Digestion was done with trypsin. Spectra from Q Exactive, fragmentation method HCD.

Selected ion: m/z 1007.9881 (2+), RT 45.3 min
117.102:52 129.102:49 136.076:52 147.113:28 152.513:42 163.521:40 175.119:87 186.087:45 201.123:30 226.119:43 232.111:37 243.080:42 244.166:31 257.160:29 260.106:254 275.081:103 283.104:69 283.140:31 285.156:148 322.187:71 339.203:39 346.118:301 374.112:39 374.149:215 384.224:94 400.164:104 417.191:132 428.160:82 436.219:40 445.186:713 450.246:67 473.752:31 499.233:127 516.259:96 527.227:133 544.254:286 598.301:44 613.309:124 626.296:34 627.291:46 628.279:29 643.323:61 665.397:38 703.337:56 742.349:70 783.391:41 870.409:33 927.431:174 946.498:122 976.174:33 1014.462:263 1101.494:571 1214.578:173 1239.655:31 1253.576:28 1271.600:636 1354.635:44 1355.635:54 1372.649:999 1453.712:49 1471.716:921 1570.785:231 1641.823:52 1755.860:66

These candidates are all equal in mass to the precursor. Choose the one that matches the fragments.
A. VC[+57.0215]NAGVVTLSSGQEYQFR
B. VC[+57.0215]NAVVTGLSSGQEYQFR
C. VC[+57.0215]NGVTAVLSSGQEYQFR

Result: B, VC[+57.0215]NAVVTGLSSGQEYQFR. Tally of matched b and y ions: 16 for A, 21 for B and 14 for C.

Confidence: 99%
What each peak is: 136.076 imm(Y), 175.119 y1, 186.087 internal-NA, 201.123 internal-VT, 232.111 a2, 260.106 b2, 275.081 internal-C[+57.0215]N, 285.156 internal-NAV, 322.187 y2, 346.118 internal-C[+57.0215]NA, 374.149 b3, 384.224 internal-NAVV, 417.191 a4, 428.160 b4-17, 445.186 b4, 450.246 y3, 516.259 a5, 527.227 b5-17, 544.254 b5, 613.309 y4, 626.296 b6-17, 643.323 b6, 742.349 y5, 870.409 y6, 927.431 y7, 1014.462 y8, 1101.494 y9, 1214.578 y10, 1271.600 y11, 1354.635 y12-18, 1355.635 y12-18+i, 1372.649 y12, 1453.712 y13-18, 1471.716 y13, 1570.785 y14, 1641.823 y15, 1755.860 y16